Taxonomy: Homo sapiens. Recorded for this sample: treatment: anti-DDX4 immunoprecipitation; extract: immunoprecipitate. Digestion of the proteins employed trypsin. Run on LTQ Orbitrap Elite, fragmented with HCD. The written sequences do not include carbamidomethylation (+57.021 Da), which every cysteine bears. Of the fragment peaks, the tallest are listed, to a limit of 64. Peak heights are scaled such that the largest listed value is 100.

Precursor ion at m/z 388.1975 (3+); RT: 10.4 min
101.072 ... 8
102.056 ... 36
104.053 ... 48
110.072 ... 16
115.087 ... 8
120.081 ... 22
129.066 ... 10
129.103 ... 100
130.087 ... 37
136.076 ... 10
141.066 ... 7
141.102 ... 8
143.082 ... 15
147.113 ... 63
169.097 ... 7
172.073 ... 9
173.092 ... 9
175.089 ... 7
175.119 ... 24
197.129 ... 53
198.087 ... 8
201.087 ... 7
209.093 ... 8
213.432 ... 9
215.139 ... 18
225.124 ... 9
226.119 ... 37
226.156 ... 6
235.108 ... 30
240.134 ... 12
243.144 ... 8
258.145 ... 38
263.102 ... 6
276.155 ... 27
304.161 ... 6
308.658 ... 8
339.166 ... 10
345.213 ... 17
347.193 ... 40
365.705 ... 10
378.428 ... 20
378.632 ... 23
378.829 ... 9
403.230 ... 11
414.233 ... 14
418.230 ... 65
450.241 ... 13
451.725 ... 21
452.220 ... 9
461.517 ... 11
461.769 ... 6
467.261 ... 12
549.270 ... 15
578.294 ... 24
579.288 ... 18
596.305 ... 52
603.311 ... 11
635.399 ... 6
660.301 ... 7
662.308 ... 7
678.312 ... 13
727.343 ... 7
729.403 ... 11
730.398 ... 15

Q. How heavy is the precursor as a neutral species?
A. In daltons, 1161.571, from (m/z − 1.00728) × 3.

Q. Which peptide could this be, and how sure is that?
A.
* ELNKEMAAEK, 0.99

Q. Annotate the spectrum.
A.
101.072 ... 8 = ?
102.056 ... 36 = a1
104.053 ... 48 = imm M
110.072 ... 16 = ?
115.087 ... 8 = int AA-CO
120.081 ... 22 = ?
129.066 ... 10 = ?
129.103 ... 100 = y1-H2O
130.087 ... 37 = y1-NH3
136.076 ... 10 = ?
141.066 ... 7 = ?
141.102 ... 8 = ?
143.082 ... 15 = int AA
147.113 ... 63 = y1
169.097 ... 7 = ?
172.073 ... 9 = ?
173.092 ... 9 = int AE-CO
175.089 ... 7 = ?
175.119 ... 24 = ?
197.129 ... 53 = ?
198.087 ... 8 = ?
201.087 ... 7 = int AE
209.093 ... 8 = ?
213.432 ... 9 = ?
215.139 ... 18 = a2
225.124 ... 9 = b2-H2O
226.119 ... 37 = ?
226.156 ... 6 = ?
235.108 ... 30 = ?
240.134 ... 12 = ?
243.144 ... 8 = int NK
258.145 ... 38 = y2-H2O
263.102 ... 6 = ?
276.155 ... 27 = y2
304.161 ... 6 = ?
308.658 ... 8 = ?
339.166 ... 10 = b3-H2O
345.213 ... 17 = ?
347.193 ... 40 = y3
365.705 ... 10 = ?
378.428 ... 20 = ?
378.632 ... 23 = ?
378.829 ... 9 = ?
403.230 ... 11 = ?
414.233 ... 14 = ?
418.230 ... 65 = y4
450.241 ... 13 = ?
451.725 ... 21 = y8-H2O(2+)
452.220 ... 9 = y8-NH3(2+)
461.517 ... 11 = ?
461.769 ... 6 = ?
467.261 ... 12 = b4-H2O
549.270 ... 15 = y5
578.294 ... 24 = ?
579.288 ... 18 = ?
596.305 ... 52 = b5-H2O
603.311 ... 11 = ?
635.399 ... 6 = ?
660.301 ... 7 = y6-H2O
662.308 ... 7 = ?
678.312 ... 13 = y6
727.343 ... 7 = b6-H2O
729.403 ... 11 = ?
730.398 ... 15 = ?